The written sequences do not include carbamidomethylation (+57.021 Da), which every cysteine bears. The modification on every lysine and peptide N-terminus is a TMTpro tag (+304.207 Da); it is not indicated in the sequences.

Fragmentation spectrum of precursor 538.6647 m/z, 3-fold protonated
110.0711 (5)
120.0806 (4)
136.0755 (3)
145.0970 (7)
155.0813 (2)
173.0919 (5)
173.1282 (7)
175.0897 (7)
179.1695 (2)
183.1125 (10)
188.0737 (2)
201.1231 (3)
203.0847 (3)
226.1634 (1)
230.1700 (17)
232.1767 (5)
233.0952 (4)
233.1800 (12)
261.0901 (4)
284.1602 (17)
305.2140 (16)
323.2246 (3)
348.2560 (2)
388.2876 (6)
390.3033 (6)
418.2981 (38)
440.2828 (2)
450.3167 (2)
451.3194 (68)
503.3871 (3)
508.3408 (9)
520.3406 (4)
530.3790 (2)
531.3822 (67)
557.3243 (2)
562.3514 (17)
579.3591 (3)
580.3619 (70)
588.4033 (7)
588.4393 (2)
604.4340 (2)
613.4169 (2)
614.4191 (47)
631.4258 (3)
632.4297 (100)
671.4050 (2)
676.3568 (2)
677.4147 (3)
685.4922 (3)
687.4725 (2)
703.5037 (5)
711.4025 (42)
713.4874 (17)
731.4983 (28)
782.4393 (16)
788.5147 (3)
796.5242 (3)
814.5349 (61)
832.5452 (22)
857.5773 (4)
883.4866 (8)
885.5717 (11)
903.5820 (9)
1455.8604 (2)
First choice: LITVTAMEK
Probability correct: 0.99
Formula: C60[13C]14H130N12[15N]4O20S
Calculated monoisotopic mass: 1612.9719 Da
Assignments: y1 +K 451.3194, y1++ 226.1634, y2 +E 580.3619, y3 +M 711.4025, y4 +A 782.4393, y5 +T 883.4866, b1 +L 418.2981, b2 +I 531.3822, b3 +T 632.4297, b4 +V 731.4983, b5 +T 832.5452, b6 +A 903.5820, y2-H2O 562.3514, b3-H2O 614.4191, b4-H2O 713.4874, b5-H2O 814.5349, b6-H2O 885.5717, a1 390.3033, a2 503.3871, a3 604.4340, a4 703.5037, int TA-CO 145.0970, int TA-H2O 155.0813, int TA 173.0919, int TV-CO 173.1282, int AM-CO 175.0897, int TV-H2O 183.1125, int TV 201.1231, int AM 203.0847, int ME-CO 233.0952, int ME 261.0901, tag ion 305.2140

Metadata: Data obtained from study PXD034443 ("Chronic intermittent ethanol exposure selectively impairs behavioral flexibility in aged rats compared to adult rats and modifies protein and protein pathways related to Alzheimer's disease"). Material from Rattus norvegicus was analysed. Enzymatic digestion was performed using trypsin. Tandem mass spectra were obtained on Q Exactive HF.